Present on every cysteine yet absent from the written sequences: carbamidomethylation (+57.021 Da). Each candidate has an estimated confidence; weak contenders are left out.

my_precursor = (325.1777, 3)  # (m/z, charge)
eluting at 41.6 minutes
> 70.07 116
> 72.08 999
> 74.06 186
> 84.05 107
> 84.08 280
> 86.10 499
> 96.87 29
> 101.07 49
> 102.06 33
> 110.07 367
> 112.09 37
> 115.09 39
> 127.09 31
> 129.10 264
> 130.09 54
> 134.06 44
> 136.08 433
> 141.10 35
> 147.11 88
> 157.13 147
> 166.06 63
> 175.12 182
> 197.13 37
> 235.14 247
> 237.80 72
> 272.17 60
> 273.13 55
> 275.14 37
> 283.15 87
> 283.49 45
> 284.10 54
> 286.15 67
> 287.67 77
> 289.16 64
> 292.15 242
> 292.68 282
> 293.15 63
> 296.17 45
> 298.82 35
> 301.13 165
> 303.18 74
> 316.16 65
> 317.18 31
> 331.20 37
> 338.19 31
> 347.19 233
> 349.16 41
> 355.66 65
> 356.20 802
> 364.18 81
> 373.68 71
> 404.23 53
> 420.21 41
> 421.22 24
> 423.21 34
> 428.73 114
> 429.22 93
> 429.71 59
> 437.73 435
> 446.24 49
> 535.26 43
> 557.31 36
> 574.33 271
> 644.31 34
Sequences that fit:
  VYHSRPSK (prob. 90%)
Calculated mass: 972.5141 Da | Mass error: -2.9 ppm | Bonds covered: 5 of 7 | Precursor neutral mass: 972.511 Da | Stretches of unproven order: S4-R5, P6-S7
Identified fragments: 147.11 = y1 | 74.06 = y1 2+ | 331.20 = y3 | 574.33 = y5 | 287.67 = y5 2+ | 356.20 = y6 2+ | 237.80 = y6 3+ | 437.73 = y7 2+ | 129.10 = y1-H2O | 130.09 = y1-NH3 | 557.31 = y5-NH3 | 347.19 = y6-H2O 2+ | 428.73 = y7-H2O 2+ | 429.22 = y7-NH3 2+ | 235.14 = a2 | 273.13 = YH-CO internal | 301.13 = YH internal | 70.07 = immonium P | 72.08 = immonium V | 84.08 = immonium K-NH3 | 110.07 = immonium H | 112.09 = immonium R-NH3 | 136.08 = immonium Y

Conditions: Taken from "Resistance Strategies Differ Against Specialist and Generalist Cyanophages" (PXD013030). Sample details: organism: Synechococcus; treatment: cyanophage infection. Protease: trypsin. Precursors were fragmented using HCD; instrument: Q Exactive.